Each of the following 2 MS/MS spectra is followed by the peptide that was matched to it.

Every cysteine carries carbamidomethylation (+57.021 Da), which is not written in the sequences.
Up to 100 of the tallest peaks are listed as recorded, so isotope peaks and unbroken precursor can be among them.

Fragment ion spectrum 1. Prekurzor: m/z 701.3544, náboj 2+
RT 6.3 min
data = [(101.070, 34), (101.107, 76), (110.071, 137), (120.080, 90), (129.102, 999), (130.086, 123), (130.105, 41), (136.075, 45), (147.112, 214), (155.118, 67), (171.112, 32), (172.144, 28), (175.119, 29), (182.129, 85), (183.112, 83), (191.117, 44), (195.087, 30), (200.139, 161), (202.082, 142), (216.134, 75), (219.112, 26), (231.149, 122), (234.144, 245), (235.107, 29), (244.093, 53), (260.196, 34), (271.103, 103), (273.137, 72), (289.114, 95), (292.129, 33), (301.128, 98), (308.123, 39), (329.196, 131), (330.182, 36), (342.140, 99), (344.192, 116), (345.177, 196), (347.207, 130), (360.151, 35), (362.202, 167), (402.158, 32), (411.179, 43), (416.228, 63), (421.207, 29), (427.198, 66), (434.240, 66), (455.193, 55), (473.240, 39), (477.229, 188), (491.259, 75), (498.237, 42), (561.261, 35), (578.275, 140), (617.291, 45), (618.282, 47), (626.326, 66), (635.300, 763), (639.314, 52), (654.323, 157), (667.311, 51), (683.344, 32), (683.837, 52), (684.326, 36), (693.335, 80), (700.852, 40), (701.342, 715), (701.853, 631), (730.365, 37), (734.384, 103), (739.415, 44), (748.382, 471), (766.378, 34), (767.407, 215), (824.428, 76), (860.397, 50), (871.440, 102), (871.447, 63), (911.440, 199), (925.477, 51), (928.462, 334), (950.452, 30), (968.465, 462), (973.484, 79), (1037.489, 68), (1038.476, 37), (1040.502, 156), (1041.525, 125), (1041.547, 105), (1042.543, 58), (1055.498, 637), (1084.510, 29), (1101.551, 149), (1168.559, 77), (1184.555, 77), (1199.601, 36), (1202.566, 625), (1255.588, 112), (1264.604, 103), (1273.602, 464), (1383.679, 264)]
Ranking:
  KAFSGYLGTDQSK [very high]
Monoisotopic mass: 1400.6936 Da | Matched intensity: 66% | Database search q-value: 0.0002 | Stretches of unproven order: none
Identified fragments: 101.070 [imm(Q)], 101.107 [a1+], 120.080 [imm(F)], 129.102 [y1-H2O+], 130.086 [y1-NH3+], 130.105 [y1-H2O+ isotope], 136.075 [imm(Y)], 147.112 [y1+], 171.112 [LG internal], 172.144 [a2+], 182.129 [b2-H2O+], 183.112 [b2-NH3+], 191.117 [AF-CO internal], 200.139 [b2+], 216.134 [y2-H2O+], 219.112 [AF internal], 234.144 [y2+], 235.107 [FS internal], 244.093 [DQ internal], 292.129 [FSG internal], 308.123 [SGY internal], 329.196 [b3-H2O+], 330.182 [b3-NH3+], 344.192 [y3-H2O+], 345.177 [y3-NH3+], 347.207 [b3+], 362.202 [y3+], 402.158 [GTDQ internal], 416.228 [b4-H2O+], 421.207 [SGYL internal], 434.240 [b4+], 455.193 [FSGY internal], 477.229 [y4+], 491.259 [b5+], 578.275 [y5+], 617.291 [y6-H2O+], 626.326 [a6+], 635.300 [y6+], 654.323 [b6+], 730.365 [y7-H2O+], 739.415 [a7+], 748.382 [y7+], 767.407 [b7+], 824.428 [b8+], 911.440 [y8+], 925.477 [b9+], 950.452 [y9-H2O+], 968.465 [y9+], 1037.489 [y10-H2O+], 1038.476 [y10-NH3+], 1040.502 [b10+], 1055.498 [y10+], 1168.559 [b11+], 1184.555 [y11-H2O+], 1202.566 [y11+], 1255.588 [b12+], 1273.602 [y12+]

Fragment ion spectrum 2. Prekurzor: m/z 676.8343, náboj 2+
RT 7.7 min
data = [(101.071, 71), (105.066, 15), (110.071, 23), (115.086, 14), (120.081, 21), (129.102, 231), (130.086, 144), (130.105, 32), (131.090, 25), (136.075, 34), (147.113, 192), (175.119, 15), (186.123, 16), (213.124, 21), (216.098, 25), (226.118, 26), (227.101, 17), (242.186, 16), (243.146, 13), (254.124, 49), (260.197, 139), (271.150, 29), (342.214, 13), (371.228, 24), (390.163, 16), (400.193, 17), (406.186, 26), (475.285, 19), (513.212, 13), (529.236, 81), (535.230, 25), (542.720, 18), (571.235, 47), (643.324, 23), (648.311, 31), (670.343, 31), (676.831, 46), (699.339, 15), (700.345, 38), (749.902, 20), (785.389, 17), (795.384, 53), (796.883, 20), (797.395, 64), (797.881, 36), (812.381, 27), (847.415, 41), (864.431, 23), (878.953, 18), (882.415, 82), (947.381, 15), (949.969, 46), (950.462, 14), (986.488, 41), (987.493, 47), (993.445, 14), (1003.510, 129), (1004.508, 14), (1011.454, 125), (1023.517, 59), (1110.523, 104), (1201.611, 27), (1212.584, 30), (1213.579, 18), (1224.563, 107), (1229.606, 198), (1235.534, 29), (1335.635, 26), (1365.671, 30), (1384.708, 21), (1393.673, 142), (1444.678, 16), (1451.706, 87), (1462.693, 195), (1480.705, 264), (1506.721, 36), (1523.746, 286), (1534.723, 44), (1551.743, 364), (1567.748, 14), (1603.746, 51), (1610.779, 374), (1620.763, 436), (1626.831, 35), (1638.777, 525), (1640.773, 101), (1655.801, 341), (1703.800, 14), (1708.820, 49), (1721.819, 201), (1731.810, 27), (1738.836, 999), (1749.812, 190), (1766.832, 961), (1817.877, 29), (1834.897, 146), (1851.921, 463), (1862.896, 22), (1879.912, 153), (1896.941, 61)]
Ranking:
  KNVESFLEACR [high]
Monoisotopic mass: 1351.6554 Da | Matched intensity: 7% | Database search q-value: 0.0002 | Stretches of unproven order: A9-C10
Identified fragments: 120.081 [imm(F)], 175.119 [y1+], 226.118 [b2-NH3+], 243.146 [b2+], 342.214 [b3+], 406.186 [y3+], 535.230 [y4+], 648.311 [y5+], 795.384 [y6+], 882.415 [y7+], 993.445 [y8-H2O+], 1011.454 [y8+], 1110.523 [y9+], 1224.563 [y10+]

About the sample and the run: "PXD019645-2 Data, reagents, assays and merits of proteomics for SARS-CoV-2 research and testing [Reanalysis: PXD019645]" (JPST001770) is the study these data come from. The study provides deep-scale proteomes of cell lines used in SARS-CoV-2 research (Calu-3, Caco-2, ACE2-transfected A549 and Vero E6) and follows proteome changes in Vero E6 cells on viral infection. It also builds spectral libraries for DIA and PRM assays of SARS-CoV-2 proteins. Cell line proteomes, deep-scale with peptide fractionation; LC-MS/MS on an Orbitrap Fusion Lumos; reanalysed with MaxQuant. Enzymatic digestion was performed using trypsin. Measurements were performed with Orbitrap Fusion Lumos as the instrument.